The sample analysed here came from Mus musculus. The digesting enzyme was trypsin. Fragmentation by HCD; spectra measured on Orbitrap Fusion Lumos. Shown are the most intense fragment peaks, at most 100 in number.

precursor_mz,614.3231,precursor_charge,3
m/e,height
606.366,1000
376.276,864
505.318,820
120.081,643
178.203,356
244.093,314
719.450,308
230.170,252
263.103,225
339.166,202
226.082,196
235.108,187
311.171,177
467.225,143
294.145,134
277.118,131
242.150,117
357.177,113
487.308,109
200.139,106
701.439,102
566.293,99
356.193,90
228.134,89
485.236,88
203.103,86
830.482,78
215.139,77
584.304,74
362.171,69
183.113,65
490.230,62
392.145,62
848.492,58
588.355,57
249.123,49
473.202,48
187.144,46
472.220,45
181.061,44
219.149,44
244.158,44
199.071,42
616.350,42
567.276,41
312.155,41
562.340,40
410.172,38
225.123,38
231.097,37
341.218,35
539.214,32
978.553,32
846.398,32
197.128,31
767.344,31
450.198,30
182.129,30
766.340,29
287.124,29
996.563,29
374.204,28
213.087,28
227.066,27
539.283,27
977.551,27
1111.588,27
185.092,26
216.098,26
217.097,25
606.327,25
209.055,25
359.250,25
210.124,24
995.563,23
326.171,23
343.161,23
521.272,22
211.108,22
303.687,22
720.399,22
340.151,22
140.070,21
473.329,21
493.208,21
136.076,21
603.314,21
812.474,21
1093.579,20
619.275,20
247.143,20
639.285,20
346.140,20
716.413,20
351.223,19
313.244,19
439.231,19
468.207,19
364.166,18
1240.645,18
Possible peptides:
#1 ENIQVFDFELTEK(tmt) (prob. 99%)
Formula: C81[13C]4H130N17[15N]O27 | Theoretical neutral mass: 1839.9457 Da | Precursor error: +0.9 ppm
Annotation: 376.28: y1 +K(tmt) | 505.32: y2 +E | 606.37: y3 +T | 303.69: y3²⁺ | 719.45: y4 +L | 848.49: y5 +E | 995.56: y6 +F | 244.09: b2 +EN | 357.18: b3 +I | 485.24: b4 +Q | 584.30: b5 +V | 846.40: b7 +FD | 359.25: y1-NH3 | 487.31: y2-H2O | 244.16: y2-H2O²⁺ | 588.36: y3-H2O | 701.44: y4-H2O | 351.22: y4-H2O²⁺ | 830.48: y5-H2O | 977.55: y6-H2O | 226.08: b2-H2O | 227.07: b2-NH3 | 339.17: b3-H2O | 340.15: b3-NH3 | 467.23: b4-H2O | 468.21: b4-NH3 | 566.29: b5-H2O | 567.28: b5-NH3 | 216.10: a2 | 187.14: internal-LT-CO | 197.13: internal-LT-H2O | 200.14: internal-NI-CO | 203.10: internal-TE-CO | 213.09: internal-TE-H2O | 215.14: internal-LT | 219.15: internal-VF-CO | 228.13: internal-NI | 231.10: internal-TE | 235.11: internal-FD-CO | 242.15: internal-IQ | 247.14: internal-VF | 249.12: internal-FE-CO | 263.10: internal-FD | 277.12: internal-FE | 341.22: internal-IQV | 356.19: internal-NIQ | 362.17: internal-VFD | 392.15: internal-DFE | 410.17: internal-FDF | 490.23: internal-QVFD | 539.21: internal-FDFE | 120.08: imm F | 230.17: whole tag | 978.55: y6-H2O isotope | 996.56: y6 isotope